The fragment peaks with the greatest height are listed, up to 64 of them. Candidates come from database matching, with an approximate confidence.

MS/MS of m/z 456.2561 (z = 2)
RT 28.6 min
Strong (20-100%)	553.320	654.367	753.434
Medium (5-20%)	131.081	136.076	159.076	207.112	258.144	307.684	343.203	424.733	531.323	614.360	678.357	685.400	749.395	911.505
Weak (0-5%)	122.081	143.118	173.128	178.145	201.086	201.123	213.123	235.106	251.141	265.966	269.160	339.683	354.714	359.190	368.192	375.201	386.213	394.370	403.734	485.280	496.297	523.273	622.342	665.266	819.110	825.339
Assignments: y(2) +HL at 269.160, y(4) +AR at 496.297, y(5) +G at 553.320, y(6) +T at 654.367, y(7) +V at 753.434, b(2) +SA at 159.076, b(3) +V at 258.144, b(4) +T at 359.190, y(8)-H2O 2+ at 403.734, a(2) at 131.081, prec at 911.505, int(VT-CO) at 173.128, int(VT) at 201.123, int(TGAR) at 386.213
ID: SAVTGARHL (near certain)
Molecular formula: C38H66N14O12
Theoretical neutral mass: 910.4985 Da
Precursor mass error: -0.9 ppm
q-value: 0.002
From protein: DNA-(apurinic or apyrimidinic site) endonuclease 2 (APEX2, Q9UBZ4)
Taxon: Homo sapiens
Observed mass: 910.498 Da
Order taken from the database: S1-A2, A6-R7, H8-L9

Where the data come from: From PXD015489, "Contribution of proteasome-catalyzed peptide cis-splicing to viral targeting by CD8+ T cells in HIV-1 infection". Taxon: Homo sapiens. Sample details: strain: CD4.221 HLA-C*03:03 transfectant; material: B cell line cells; treatment: HIV-1 NL4-3 infection; extract: HLA class I-bound peptides (W6/32 immunoprecipitation). The spectra come from peptides that were not subjected to protease digestion. MS/MS acquired on Orbitrap Fusion Lumos.